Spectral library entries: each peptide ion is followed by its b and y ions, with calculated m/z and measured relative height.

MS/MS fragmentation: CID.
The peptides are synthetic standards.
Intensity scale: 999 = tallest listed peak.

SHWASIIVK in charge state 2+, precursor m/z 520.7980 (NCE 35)
m_z=147.1128, h=2, ion=y1
m_z=225.0982, h=441, ion=b2
m_z=246.1812, h=29, ion=y2
m_z=285.1270, h=1, ion=b5++
m_z=315.7129, h=1, ion=y6++
m_z=359.2653, h=19, ion=y3
m_z=398.2110, h=6, ion=b7++
m_z=408.7525, h=1, ion=y7++
m_z=411.1775, h=177, ion=b3
m_z=447.7452, h=5, ion=b8++
m_z=472.3493, h=13, ion=y4
m_z=477.2820, h=91, ion=y8++
m_z=482.2146, h=33, ion=b4
m_z=559.3813, h=59, ion=y5
m_z=569.2466, h=11, ion=b5
m_z=630.4185, h=268, ion=y6
m_z=682.3307, h=26, ion=b6
m_z=795.4148, h=71, ion=b7
m_z=816.4978, h=999, ion=y7
m_z=894.4832, h=67, ion=b8
m_z=953.5567, h=1, ion=y8

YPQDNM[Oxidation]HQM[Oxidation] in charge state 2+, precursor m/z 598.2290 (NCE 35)
m_z=166.0532, h=1, ion=y1
m_z=261.1234, h=66, ion=b2
m_z=294.1118, h=52, ion=y2
m_z=346.6282, h=9, ion=y5++
m_z=389.1819, h=36, ion=b3
m_z=404.1416, h=3, ion=y6++
m_z=431.1707, h=77, ion=y3
m_z=451.6767, h=61, ion=b7++
m_z=468.1709, h=100, ion=y7++
m_z=504.2089, h=135, ion=b4
m_z=515.7060, h=343, ion=b8++
m_z=516.6973, h=999, ion=y8++
m_z=578.2061, h=43, ion=y4
m_z=618.2518, h=18, ion=b5
m_z=692.2491, h=143, ion=y5
m_z=765.2872, h=24, ion=b6
m_z=807.2760, h=161, ion=y6
m_z=902.3461, h=172, ion=b7
m_z=935.3346, h=106, ion=y7
m_z=1030.4047, h=33, ion=b8
m_z=1032.3873, h=15, ion=y8

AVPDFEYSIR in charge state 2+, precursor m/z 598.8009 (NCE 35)
m_z=171.1128, h=2, ion=b2
m_z=175.1190, h=1, ion=y1
m_z=268.1656, h=1, ion=b3
m_z=288.2030, h=1, ion=y2
m_z=334.1741, h=1, ion=y5++
m_z=375.2350, h=4, ion=y3
m_z=383.1925, h=1, ion=b4
m_z=407.7083, h=1, ion=y6++
m_z=465.2218, h=1, ion=y7++
m_z=513.7482, h=999, ion=y8++
m_z=530.2609, h=4, ion=b5
m_z=538.2984, h=5, ion=y4
m_z=563.2824, h=1, ion=y9++
m_z=659.3035, h=3, ion=b6
m_z=667.3409, h=4, ion=y5
m_z=814.4094, h=4, ion=y6
m_z=822.3668, h=4, ion=b7
m_z=909.3989, h=2, ion=b8
m_z=929.4363, h=2, ion=y7
m_z=1022.4829, h=2, ion=b9
m_z=1026.4891, h=81, ion=y8

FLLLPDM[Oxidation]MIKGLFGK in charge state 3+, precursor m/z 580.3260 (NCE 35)
m_z=176.1050, h=1, ion=y3++
m_z=204.1343, h=1, ion=y2
m_z=261.1577, h=116, ion=y5++
m_z=261.1598, h=116, ion=b2
m_z=325.2052, h=1, ion=y6++
m_z=351.2027, h=2, ion=y3
m_z=374.2438, h=100, ion=b3
m_z=447.2675, h=2, ion=y8++
m_z=464.2867, h=2, ion=y4
m_z=487.3279, h=76, ion=b4
m_z=520.7852, h=26, ion=y9++
m_z=521.3082, h=26, ion=y5
m_z=584.3807, h=1, ion=b5
m_z=609.8349, h=1, ion=b10++
m_z=626.8251, h=575, ion=y11++
m_z=638.3456, h=1, ion=b11++
m_z=649.4032, h=2, ion=y6
m_z=683.3671, h=268, ion=y12++
m_z=694.8876, h=1, ion=b12++
m_z=699.4076, h=6, ion=b6
m_z=739.9091, h=999, ion=y13++
m_z=762.4872, h=3, ion=y7
m_z=768.4219, h=1, ion=b13++
m_z=796.4512, h=23, ion=y14++
m_z=796.9326, h=23, ion=b14++
m_z=846.4430, h=1, ion=b7
m_z=893.5277, h=1, ion=y8
m_z=977.4835, h=1, ion=b8
m_z=1040.5631, h=1, ion=y9
m_z=1090.5675, h=1, ion=b9
m_z=1155.5901, h=1, ion=y10
m_z=1252.6428, h=1, ion=y11
m_z=1275.6840, h=1, ion=b11

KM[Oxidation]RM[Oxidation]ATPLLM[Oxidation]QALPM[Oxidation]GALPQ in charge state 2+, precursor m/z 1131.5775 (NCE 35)
m_z=357.2133, h=4, ion=y3
m_z=428.2504, h=1, ion=y4
m_z=432.2387, h=1, ion=b3
m_z=485.2718, h=1, ion=y5
m_z=579.2742, h=4, ion=b4
m_z=611.3113, h=1, ion=b10++
m_z=632.3073, h=1, ion=y6
m_z=650.3113, h=5, ion=b5
m_z=675.3405, h=4, ion=b11++
m_z=729.3600, h=140, ion=y7
m_z=751.3589, h=11, ion=b6
m_z=767.4011, h=7, ion=b13++
m_z=842.4440, h=19, ion=y8
m_z=848.4117, h=3, ion=b7
m_z=889.4452, h=35, ion=b15++
m_z=917.9559, h=8, ion=b16++
m_z=953.4745, h=43, ion=b17++
m_z=961.4958, h=18, ion=b8
m_z=1010.0165, h=315, ion=b18++
m_z=1041.5398, h=10, ion=y10
m_z=1058.5430, h=66, ion=b19++
m_z=1067.5300, h=999, ion=y19++
m_z=1074.5798, h=26, ion=b9
m_z=1188.5752, h=10, ion=y11
m_z=1221.6152, h=11, ion=b10
m_z=1301.6592, h=7, ion=y12
m_z=1349.6738, h=13, ion=b11
m_z=1414.7433, h=1, ion=y13
m_z=1420.7109, h=20, ion=b12
m_z=1511.7960, h=30, ion=y14
m_z=1533.7950, h=137, ion=b13
m_z=1612.8438, h=8, ion=y15
m_z=1630.8478, h=3, ion=b14
m_z=1683.8809, h=1, ion=y16
m_z=1777.8832, h=4, ion=b15
m_z=1830.9163, h=1, ion=y17
m_z=1834.9047, h=1, ion=b16
m_z=1905.9418, h=2, ion=b17
m_z=1987.0173, h=1, ion=y18

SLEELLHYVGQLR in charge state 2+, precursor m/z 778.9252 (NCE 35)
m_z=288.2030, h=19, ion=y2
m_z=330.1660, h=27, ion=b3
m_z=368.2110, h=1, ion=y6++
m_z=416.2616, h=25, ion=y3
m_z=436.7405, h=67, ion=y7++
m_z=459.2086, h=72, ion=b4
m_z=473.2831, h=254, ion=y4
m_z=493.2531, h=28, ion=b8++
m_z=493.2825, h=28, ion=y8++
m_z=542.7873, h=2, ion=b9++
m_z=549.8246, h=45, ion=y9++
m_z=571.2980, h=4, ion=b10++
m_z=572.2926, h=386, ion=b5
m_z=572.3515, h=386, ion=y5
m_z=614.3458, h=58, ion=y10++
m_z=635.3273, h=3, ion=b11++
m_z=678.8671, h=81, ion=y11++
m_z=685.3767, h=61, ion=b6
m_z=691.8694, h=8, ion=b12++
m_z=735.4092, h=674, ion=y12++
m_z=735.4148, h=674, ion=y6
m_z=822.4356, h=191, ion=b7
m_z=872.4737, h=999, ion=y7
m_z=985.4989, h=612, ion=b8
m_z=985.5578, h=612, ion=y8
m_z=1084.5674, h=178, ion=b9
m_z=1098.6418, h=103, ion=y9
m_z=1141.5887, h=27, ion=b10
m_z=1227.6844, h=43, ion=y10
m_z=1269.6473, h=34, ion=b11
m_z=1356.7271, h=26, ion=y11
m_z=1382.7314, h=41, ion=b12
m_z=1469.8110, h=1, ion=y12

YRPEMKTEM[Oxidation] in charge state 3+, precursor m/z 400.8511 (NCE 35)
m_z=160.5895, h=1, ion=b2++
m_z=166.0532, h=199, ion=y1
m_z=209.1159, h=6, ion=b3++
m_z=262.6229, h=7, ion=y4++
m_z=273.6372, h=213, ion=b4++
m_z=295.0958, h=17, ion=y2
m_z=320.1717, h=395, ion=b2
m_z=328.1431, h=109, ion=y5++
m_z=339.1574, h=251, ion=b5++
m_z=396.1435, h=13, ion=y3
m_z=403.2049, h=1, ion=b6++
m_z=417.2245, h=5, ion=b3
m_z=441.1908, h=546, ion=y7++
m_z=453.7287, h=57, ion=b7++
m_z=518.2501, h=999, ion=b8++
m_z=519.2413, h=149, ion=y8++
m_z=524.2385, h=334, ion=y4
m_z=546.2671, h=310, ion=b4
m_z=655.2789, h=137, ion=y5
m_z=677.3076, h=82, ion=b5
m_z=784.3215, h=11, ion=y6
m_z=805.4025, h=7, ion=b6

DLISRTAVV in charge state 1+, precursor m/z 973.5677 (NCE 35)
m_z=342.2024, h=7, ion=b3
m_z=389.2395, h=1, ion=y4
m_z=429.2344, h=7, ion=b4
m_z=545.3406, h=19, ion=y5
m_z=585.3355, h=64, ion=b5
m_z=632.3726, h=11, ion=y6
m_z=686.3832, h=20, ion=b6
m_z=745.4567, h=31, ion=y7
m_z=757.4203, h=55, ion=b7
m_z=856.4887, h=249, ion=b8
m_z=858.5407, h=999, ion=y8